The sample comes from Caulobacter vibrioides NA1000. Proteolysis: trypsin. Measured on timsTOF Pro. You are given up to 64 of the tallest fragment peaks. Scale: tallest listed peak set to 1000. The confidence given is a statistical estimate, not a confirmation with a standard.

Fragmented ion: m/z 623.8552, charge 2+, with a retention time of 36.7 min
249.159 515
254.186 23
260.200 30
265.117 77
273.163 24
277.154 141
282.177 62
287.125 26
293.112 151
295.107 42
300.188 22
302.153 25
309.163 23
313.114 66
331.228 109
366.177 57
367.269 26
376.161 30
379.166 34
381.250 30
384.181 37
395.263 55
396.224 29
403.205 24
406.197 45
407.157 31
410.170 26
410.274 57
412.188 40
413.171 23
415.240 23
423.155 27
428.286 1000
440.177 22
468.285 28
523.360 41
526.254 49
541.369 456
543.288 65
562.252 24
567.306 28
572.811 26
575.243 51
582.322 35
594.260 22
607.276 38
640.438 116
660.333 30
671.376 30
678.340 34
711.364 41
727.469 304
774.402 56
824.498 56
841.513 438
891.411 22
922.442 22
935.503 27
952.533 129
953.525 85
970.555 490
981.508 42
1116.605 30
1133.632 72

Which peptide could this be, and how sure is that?
IYENSVLPALK
Chance of being right: 0.99

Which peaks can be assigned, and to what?
249.159 [a2], 260.200 [y2], 265.117 [YE-CO internal], 277.154 [b2], 293.112 [YE internal], 381.250 [VLPA internal], 395.263 [LPAL internal], 406.197 [b3], 407.157 [YEN internal], 410.274 [y4-H2O], 428.286 [y4], 541.369 [y5], 567.306 [y10(2+)], 607.276 [b5], 640.438 [y6], 727.469 [y7], 841.513 [y8], 952.533 [y9-H2O], 953.525 [y9-NH3], 970.555 [y9], 1116.605 [y10-NH3], 1133.632 [y10]